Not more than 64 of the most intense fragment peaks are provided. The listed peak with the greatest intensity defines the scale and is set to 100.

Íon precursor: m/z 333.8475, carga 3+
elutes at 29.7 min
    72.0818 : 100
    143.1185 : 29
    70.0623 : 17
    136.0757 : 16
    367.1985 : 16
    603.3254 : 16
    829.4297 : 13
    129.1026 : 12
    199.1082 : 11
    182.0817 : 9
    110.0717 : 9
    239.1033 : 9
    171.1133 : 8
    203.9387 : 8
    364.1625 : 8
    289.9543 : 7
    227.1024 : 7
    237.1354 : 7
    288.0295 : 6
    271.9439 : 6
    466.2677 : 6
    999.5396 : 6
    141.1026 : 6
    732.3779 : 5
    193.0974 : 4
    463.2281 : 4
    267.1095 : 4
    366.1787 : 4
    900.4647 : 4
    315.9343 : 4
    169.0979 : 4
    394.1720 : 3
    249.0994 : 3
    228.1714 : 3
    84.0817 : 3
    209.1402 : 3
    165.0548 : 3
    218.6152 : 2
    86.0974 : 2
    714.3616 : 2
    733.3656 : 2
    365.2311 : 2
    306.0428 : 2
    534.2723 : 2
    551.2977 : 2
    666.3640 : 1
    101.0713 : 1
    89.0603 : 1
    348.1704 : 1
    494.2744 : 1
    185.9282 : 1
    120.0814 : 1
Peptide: VAPEHVKGY (confidence 0.99)
Elemental formula: C46H70N12O13; Calculated monoisotopic mass: 998.5185 Da; Precursor error: +2.1 ppm; Bond coverage: 8 of 8; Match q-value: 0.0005; Protein match: Transcription elongation factor SPT5 (SUPT5H, O00267); Residues whose order the peaks leave open: none
Peak labels: 72.0818 -> imm(V); 84.0817 -> imm(K-NH3); 110.0717 -> imm(H); 136.0757 -> imm(Y); 141.1026 -> int(AP-CO); 143.1185 -> a2+; 169.0979 -> int(AP); 171.1133 -> b2+; 182.0817 -> y1+; 199.1082 -> int(PE-CO); 209.1402 -> int(HV-CO); 227.1024 -> int(PE); 228.1714 -> int(VK); 237.1354 -> int(HV); 239.1033 -> y2+; 249.0994 -> int(EH-H2O); 267.1095 -> int(EH); 348.1704 -> int(EHV-H2O); 364.1625 -> int(PEH); 365.2311 -> int(HVK); 366.1787 -> int(EHV); 367.1985 -> y3+; 463.2281 -> int(PEHV); 466.2677 -> y4+; 494.2744 -> int(EHVK); 534.2723 -> b5+; 603.3254 -> y5+; 714.3616 -> y6-H2O+; 732.3779 -> y6+; 829.4297 -> y7+; 900.4647 -> y8+

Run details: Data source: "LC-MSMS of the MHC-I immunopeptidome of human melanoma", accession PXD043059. Source species: Homo sapiens. Recorded for this sample: extract: MHC class I immunoprecipitated peptides. No enzymatic digestion preceded the measurement of these peptides. These spectra were measured on orbitrap.